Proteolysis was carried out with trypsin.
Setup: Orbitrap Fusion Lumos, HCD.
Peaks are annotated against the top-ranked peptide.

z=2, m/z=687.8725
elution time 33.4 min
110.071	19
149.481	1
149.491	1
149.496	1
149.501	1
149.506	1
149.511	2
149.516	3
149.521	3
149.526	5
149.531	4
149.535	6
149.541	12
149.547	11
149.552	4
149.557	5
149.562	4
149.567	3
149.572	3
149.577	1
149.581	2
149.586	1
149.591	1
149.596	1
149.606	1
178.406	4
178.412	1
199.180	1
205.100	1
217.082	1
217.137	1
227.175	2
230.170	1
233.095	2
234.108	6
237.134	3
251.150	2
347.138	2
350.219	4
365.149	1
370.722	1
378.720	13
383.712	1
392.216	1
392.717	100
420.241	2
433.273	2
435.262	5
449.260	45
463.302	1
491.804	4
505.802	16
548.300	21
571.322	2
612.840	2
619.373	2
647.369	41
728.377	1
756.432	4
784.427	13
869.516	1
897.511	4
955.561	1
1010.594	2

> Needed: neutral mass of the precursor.
1373.730 Da, where the mass equals 2 times (m/z − 1.00728).

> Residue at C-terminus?
It is asparagine (N).

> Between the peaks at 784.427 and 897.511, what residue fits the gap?
A gap of 113.084 fits leucine or isoleucine (L/I), residue mass 113.084.

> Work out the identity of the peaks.
110.071: Imm-H; 199.180: internal LL-28; 205.100: internal MT-28; 217.082: y2-17; 227.175: internal LL; 233.095: internal MT; 234.108: y2; 237.134: internal VH; 251.150: internal HL; 347.138: y3-18; 350.219: internal VHL; 365.149: y3; 383.712: b4-18^2; 392.717: b4^2; 433.273: b1; 449.260: b5^2; 463.302: internal VHLL; 505.802: b6^2; 548.300: b2; 571.322: b7^2; 612.840: b8-18^2; 619.373: a3; 647.369: b3; 728.377: y6; 756.432: a4; 784.427: b4; 869.516: a5; 897.511: b5; 1010.594: b6

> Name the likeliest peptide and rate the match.
1. (+304.21)-QDVHLLMTN (confidence 0.99)

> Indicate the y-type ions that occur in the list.
y2, y3 and y6.

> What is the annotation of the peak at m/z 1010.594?
It is b6 at m/z 1010.594: the first 6 residues (QDVHLL), charge 1+.